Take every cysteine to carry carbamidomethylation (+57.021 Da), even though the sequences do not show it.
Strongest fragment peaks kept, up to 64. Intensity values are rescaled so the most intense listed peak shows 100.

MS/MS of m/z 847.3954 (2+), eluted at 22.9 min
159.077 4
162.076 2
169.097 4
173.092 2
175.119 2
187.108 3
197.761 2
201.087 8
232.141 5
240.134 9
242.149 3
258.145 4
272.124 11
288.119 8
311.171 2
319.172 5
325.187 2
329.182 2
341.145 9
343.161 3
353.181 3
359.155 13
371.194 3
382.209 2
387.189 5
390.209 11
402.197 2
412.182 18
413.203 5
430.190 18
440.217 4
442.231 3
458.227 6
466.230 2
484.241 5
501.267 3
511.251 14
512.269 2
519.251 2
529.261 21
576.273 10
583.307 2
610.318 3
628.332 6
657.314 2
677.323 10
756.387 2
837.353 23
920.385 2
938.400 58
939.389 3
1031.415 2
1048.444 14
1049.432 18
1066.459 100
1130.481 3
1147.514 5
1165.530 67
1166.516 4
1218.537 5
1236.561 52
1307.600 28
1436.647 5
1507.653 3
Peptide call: VSAEAAVQTCTGEASGR (0.99)
Calculated mass: 1692.7737 Da
Share of listed intensity explained: 86%
Bond coverage: 15 of 16
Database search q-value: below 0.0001
Protein match: Mannan endo-1,6-alpha-mannosidase (SMACR_07836, A0A8S8ZRB8)
Residues: 343-359
Species: Sordaria macrospora
Explained peaks: 159.08: internal-SA | 169.10: b2-H2O | 173.09: internal-AE-CO | 175.12: y1 | 187.11: b2 | 201.09: internal-AE | 232.14: y2 | 240.13: b3-H2O | 242.15: internal-AAV | 258.15: b3 | 272.12: internal-AEA | 288.12: internal-SAE | 311.17: internal-VQT-H2O | 319.17: y3 | 329.18: internal-VQT | 343.16: internal-AEAA | 359.16: internal-SAEA | 371.19: internal-EAAV | 387.19: b4 | 390.21: y4 | 440.22: b5-H2O | 458.23: b5 | 501.27: a6 | 511.25: b6-H2O | 519.25: y5 | 529.26: b6 | 576.27: y6 | 610.32: b7-H2O | 628.33: b7 | 677.32: y7 | 756.39: b8 | 837.35: y8 | 920.39: y9-H2O | 938.40: y9 | 1048.44: y10-H2O | 1049.43: y10-NH3 | 1066.46: y10 | 1147.51: y11-H2O | 1165.53: y11 | 1218.54: y12-H2O | 1236.56: y12 | 1307.60: y13 | 1436.65: y14

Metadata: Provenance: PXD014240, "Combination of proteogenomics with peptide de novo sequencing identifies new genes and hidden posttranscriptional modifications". Derived from Sordaria macrospora. Sample conditions: strain: R19027 (wild type); genotype: wild type; genome: PRJNA391581; material: mycelium; time: 7 days; medium: BMM liquid medium; method: trypsin digestion, pH 8. Digestion protease: trypsin.